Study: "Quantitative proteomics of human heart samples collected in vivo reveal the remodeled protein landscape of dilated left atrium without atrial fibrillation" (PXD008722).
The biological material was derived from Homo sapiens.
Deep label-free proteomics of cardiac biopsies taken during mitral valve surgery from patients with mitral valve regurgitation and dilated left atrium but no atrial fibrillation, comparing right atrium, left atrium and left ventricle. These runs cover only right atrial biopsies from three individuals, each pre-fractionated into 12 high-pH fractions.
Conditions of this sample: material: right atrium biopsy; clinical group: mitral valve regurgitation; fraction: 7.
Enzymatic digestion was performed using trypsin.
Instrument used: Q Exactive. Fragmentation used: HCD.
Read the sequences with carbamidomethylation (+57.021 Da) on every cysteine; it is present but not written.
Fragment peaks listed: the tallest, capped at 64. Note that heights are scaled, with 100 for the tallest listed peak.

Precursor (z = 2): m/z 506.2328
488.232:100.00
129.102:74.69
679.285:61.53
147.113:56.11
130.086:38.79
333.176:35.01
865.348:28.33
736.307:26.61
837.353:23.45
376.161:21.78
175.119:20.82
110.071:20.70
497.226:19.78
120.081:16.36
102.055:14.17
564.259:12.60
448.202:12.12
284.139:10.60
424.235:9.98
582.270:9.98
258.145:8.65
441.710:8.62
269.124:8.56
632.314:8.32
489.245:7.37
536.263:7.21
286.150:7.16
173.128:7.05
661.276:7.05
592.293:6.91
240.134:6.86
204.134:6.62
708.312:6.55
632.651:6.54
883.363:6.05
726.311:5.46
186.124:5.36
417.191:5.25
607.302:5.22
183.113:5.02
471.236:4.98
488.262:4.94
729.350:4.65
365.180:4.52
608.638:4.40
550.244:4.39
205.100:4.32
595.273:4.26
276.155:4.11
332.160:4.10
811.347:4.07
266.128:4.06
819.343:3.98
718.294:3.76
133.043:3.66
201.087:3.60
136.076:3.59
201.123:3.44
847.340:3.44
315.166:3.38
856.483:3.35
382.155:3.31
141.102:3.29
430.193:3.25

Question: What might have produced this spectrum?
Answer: ERMFN[+0.9840]GEK
Reliability: 99%
Alternatives: none in contention

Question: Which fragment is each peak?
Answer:
| m/z | ion |
|---|---|
| 102.055 | a1 |
| 120.081 | F immonium |
| 129.102 | y1-18 |
| 130.086 | y1-17 |
| 147.113 | y1 |
| 258.145 | y2-18 |
| 269.124 | b2-17 |
| 276.155 | y2 |
| 286.150 | b2 |
| 315.166 | y3-18 |
| 333.176 | y3 |
| 417.191 | b3 |
| 430.193 | y4-18 |
| 441.710 | y7(2+) |
| 448.202 | y4 |
| 497.226 | precursor-18(2+) |
| 536.263 | a4 |
| 550.244 | int RMFN[+0.9840] |
| 564.259 | b4 |
| 595.273 | y5 |
| 661.276 | b5-18 |
| 679.285 | b5 |
| 708.312 | a6 |
| 718.294 | b6-18 |
| 726.311 | y6 |
| 736.307 | b6 |
| 837.353 | a7 |
| 847.340 | b7-18 |
| 865.348 | b7 |

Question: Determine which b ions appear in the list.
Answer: b2, b3, b4, b5, b6 and b7.